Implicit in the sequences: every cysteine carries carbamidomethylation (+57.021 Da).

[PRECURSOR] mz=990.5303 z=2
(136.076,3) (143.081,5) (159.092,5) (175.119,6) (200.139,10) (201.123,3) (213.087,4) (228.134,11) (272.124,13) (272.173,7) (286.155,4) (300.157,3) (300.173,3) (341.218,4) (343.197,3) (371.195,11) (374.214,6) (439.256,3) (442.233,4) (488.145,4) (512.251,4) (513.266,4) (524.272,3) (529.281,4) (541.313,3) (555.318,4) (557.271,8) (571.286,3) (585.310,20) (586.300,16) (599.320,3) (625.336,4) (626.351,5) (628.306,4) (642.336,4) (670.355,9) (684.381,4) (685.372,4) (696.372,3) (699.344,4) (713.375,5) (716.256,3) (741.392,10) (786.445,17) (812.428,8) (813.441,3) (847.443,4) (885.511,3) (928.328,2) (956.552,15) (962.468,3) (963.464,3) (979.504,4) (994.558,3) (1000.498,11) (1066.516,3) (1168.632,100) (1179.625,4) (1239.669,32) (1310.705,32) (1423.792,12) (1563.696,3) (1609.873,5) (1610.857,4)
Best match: AAEVWLAAPDAVPAATTVAR
Confidence: confident
Close rivals: none close
Mods: none | Calculated mass: 1979.0476 Da | Protein: WGR domain protein (MXAN_5849, Q1D037) | Species: Myxococcus xanthus | Precursor neutral mass: 1979.046 Da | Stretches of unproven order: P9-D10, P13-A19
Explained peaks:
143.081	b2
159.092	imm. W
175.119	y1
201.123	int. TV
213.087	int. PD
272.124	b3
286.155	int. VW
300.157	int. AEV
300.173	int. WL
343.197	a4
371.195	b4
557.271	b5
670.355	b6
741.392	b7
786.445	y8
812.428	b8
885.511	y9
956.552	y10
1168.632	y12
1239.669	y13
1310.705	y14
1423.792	y15
1609.873	y16

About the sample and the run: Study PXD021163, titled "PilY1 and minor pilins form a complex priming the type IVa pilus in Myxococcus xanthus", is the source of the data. The sample derives from Myxococcus xanthus DK 1622. The digestion used trypsin. Recorded on Q Exactive.